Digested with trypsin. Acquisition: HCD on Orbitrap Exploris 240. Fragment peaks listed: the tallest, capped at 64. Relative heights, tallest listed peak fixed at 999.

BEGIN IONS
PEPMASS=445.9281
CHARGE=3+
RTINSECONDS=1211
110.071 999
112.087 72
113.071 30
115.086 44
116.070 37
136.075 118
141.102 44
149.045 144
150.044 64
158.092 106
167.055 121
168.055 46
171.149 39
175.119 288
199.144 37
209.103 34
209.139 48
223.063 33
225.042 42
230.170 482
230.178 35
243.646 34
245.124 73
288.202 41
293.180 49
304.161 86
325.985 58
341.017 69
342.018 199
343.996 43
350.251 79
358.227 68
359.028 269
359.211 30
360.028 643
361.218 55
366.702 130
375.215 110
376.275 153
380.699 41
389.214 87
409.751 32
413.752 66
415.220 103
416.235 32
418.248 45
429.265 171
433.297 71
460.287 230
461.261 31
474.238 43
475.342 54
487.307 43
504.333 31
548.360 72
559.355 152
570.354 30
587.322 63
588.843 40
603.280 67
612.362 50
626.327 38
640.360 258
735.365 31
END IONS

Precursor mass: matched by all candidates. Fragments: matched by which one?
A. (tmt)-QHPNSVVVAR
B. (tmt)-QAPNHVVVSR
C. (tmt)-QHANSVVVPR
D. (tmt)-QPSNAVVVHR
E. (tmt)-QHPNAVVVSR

(tmt)-QAPNHVVVSR, listed as B. Matched fragment ions of the b and y series: 2 for A, 8 for B, 2 for C, 2 for D and 6 for E.

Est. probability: 0.99
Fragment annotation: 110.07 is imm H | 112.09 is imm R-17 | 158.09 is y1-17 | 175.12 is y1 | 230.17 is tag ion | 245.12 is y2-17 | 358.23 is b1 | 361.22 is y3 | 380.70 is b5-17^2 | 389.21 is b5^2 | 429.27 is b2 | 460.29 is y4 | 559.36 is y5 | 612.36 is a4 | 640.36 is b4